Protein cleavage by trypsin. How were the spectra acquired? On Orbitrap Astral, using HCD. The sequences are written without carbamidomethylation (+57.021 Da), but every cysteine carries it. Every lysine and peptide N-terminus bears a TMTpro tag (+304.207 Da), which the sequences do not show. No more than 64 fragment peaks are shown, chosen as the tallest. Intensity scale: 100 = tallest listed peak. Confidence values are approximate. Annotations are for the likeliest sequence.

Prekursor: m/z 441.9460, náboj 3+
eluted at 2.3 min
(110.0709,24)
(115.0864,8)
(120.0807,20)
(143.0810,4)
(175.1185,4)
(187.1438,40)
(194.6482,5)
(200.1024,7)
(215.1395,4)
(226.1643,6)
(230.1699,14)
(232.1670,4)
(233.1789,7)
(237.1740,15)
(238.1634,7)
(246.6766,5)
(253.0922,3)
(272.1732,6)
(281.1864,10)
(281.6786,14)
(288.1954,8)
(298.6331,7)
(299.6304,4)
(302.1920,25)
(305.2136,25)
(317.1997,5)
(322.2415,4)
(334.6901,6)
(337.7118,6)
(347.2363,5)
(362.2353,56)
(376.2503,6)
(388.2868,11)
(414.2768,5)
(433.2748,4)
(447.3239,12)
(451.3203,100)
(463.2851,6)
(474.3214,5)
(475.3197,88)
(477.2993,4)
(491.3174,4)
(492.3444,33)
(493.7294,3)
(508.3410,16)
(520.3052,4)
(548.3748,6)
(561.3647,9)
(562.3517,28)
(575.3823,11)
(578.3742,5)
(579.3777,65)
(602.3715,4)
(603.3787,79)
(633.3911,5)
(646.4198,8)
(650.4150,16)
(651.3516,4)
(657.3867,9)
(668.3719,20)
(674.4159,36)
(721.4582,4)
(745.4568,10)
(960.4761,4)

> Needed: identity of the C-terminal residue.
Lysine, i.e. K.

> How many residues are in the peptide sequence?
The peptide has 7 residues.

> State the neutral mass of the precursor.
From (m/z − 1.00728) × 3 we get 1322.816 Da.

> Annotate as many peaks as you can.
y1 = 451.3203; y1++ = 226.1643; y2 = 579.3777; y3 = 650.4150; y4 = 721.4582; b1 = 362.2353; b2 = 475.3197; b3 = 603.3787; b4 = 674.4159; b5 = 745.4568; y2-H2O = 561.3647; y2-NH3 = 562.3517; y2-NH3++ = 281.6786; y3-NH3 = 633.3911; y3-NH3++ = 317.1997; b4-NH3 = 657.3867; a2 = 447.3239; a3 = 575.3823; a4 = 646.4198; AA-CO internal = 115.0864; AA internal = 143.0810; QA internal = 200.1024; cleaved tag = 305.2136

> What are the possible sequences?
GLQAAQK
Confidence: 0.99
Other candidates: nothing close

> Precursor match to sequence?
Theoretical m/z = 441.9462, thus error = -0.4 ppm.